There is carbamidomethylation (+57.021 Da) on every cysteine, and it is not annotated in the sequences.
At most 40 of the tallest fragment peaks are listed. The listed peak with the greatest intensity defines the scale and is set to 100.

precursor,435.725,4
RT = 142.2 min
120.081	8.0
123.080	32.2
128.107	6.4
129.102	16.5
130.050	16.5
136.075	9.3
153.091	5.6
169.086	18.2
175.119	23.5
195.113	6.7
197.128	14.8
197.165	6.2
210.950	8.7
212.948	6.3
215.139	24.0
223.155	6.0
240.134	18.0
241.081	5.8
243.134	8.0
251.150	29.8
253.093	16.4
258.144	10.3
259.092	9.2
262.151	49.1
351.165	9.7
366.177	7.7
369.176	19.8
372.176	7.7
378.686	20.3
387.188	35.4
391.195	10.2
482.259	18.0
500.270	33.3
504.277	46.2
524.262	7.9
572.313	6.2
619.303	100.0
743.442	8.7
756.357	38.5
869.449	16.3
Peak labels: 175.12: y1; 215.14: internal-EL-CO; 223.16: internal-LH-CO; 240.13: b2-H2O; 241.08: internal-Q[Deamidated]E-H2O; 243.13: internal-EL; 251.15: internal-LH; 253.09: internal-HD; 258.14: b2; 259.09: internal-Q[Deamidated]E; 262.15: y2; 366.18: internal-LHD; 369.18: b3-H2O; 372.18: internal-Q[Deamidated]EL; 378.69: y6²⁺; 387.19: b3; 391.20: y3; 482.26: b4-H2O; 500.27: b4; 504.28: y4; 619.30: y5; 756.36: y6; 869.45: y7
Peptide matches:
* KQ[Deamidated]ELEEILHDLESR 98%
Molecular formula: C74H122N20O28
Calculated monoisotopic mass: 1738.8737 Da
Intensity explained: 75%
Protein match: Myosin-10 (Myh10, Q61879)
Residues: 917-930
Order taken from the database: K1-Q2, E5-I7

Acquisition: Derived from Mus musculus. The sample: material: whole brain lysate immunoprecipitate; treatment: anti-Gαo IP, GTPγS; dose: 100 µM nucleotide; extract: gel plug in-gel tryptic digest. Digestion enzyme: trypsin. The measurements used Q Exactive Plus as the mass spectrometer and HCD for fragmentation.